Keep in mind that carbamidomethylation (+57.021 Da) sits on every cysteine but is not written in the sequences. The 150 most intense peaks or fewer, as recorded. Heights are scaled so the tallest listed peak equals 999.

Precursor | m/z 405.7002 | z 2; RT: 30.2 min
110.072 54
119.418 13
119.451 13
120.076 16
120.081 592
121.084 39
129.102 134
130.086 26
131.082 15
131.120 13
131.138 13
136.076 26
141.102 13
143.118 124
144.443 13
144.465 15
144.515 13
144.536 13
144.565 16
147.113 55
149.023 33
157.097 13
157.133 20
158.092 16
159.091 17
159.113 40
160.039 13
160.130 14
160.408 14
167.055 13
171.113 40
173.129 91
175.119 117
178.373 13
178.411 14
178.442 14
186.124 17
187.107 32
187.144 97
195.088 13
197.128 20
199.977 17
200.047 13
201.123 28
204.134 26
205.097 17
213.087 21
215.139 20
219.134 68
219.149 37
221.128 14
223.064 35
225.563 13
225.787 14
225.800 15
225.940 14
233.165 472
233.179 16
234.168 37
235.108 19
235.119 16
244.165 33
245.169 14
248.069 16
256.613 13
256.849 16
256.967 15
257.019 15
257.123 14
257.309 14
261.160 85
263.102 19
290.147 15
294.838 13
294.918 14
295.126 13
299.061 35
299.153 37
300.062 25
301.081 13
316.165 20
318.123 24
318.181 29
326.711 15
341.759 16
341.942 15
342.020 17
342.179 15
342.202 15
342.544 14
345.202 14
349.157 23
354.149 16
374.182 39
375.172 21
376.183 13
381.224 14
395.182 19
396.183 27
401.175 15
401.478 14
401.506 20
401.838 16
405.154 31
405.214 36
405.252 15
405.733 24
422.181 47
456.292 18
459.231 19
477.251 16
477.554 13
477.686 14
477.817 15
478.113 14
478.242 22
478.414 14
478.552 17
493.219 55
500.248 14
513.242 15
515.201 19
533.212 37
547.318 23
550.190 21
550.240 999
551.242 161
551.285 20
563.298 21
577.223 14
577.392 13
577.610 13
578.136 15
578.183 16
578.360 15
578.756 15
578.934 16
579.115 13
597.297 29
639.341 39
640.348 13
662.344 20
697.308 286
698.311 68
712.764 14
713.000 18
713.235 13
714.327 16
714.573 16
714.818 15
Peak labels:
120.08: imm(F)
121.08: imm(F) isotope
158.09: y1-NH3+
175.12: y1+
205.10: int(FG)
233.17: a2+
234.17: a2+ isotope
248.07: int(SC)
261.16: b2+
318.12: y2-NH3+
318.18: b3+
349.16: y6++
422.18: y3+
493.22: y4+
533.21: y5-NH3+
550.24: y5+
551.24: y5+ isotope
697.31: y6+
698.31: y6+ isotope
Best match: LFGASCR 98%
Chemical formula: C34H55N11O10S
Intensity explained: 52%
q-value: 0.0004
From protein: 60s ribosomal protein l33-a-like protein (A0A0F7SHC6)
Position in protein: 92-98
Stretches of unproven order: S5-C6

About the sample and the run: Sample source (organism): Phaffia rhodozyma. Digestion of the proteins employed trypsin. Acquisition details: instrument Q Exactive HF-X, fragmentation HCD.